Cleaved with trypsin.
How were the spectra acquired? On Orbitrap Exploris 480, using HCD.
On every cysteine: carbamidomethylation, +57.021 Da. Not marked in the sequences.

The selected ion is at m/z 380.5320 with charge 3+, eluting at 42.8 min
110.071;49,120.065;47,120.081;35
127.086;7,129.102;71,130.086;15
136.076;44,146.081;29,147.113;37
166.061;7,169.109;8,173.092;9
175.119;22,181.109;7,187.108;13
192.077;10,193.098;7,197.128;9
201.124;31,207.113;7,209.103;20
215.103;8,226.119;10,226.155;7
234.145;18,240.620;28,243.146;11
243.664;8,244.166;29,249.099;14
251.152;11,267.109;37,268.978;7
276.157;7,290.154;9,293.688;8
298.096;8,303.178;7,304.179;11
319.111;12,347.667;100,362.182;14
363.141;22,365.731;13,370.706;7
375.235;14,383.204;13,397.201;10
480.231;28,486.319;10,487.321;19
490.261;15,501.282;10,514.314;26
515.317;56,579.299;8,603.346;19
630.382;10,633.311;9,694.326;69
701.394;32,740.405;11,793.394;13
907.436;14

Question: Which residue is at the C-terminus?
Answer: Threonine, T.

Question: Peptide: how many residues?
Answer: 10 residues long.

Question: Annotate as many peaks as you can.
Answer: y1 +T at 120.065, b4 at 480.231, b4 2+ at 240.620, b5 +V at 579.299, b5 2+ at 290.154, b6 +D at 694.326, b6 2+ at 347.667, b7 +V at 793.394, b7 2+ at 397.201, b8 +N at 907.436, immonium H at 110.071

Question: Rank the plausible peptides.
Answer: RAHDVDVNLT, probability 99%

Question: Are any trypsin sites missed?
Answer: Yes: after R1 (1 in all).

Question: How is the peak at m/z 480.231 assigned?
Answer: The m/z 480.231 peak is b4, meaning the first 4 residues (RAHD), charge 1+.

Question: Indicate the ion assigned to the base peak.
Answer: m/z 347.667 = b6 2+; the first 6 residues (RAHDVD), charge 2+.

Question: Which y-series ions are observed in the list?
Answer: y1.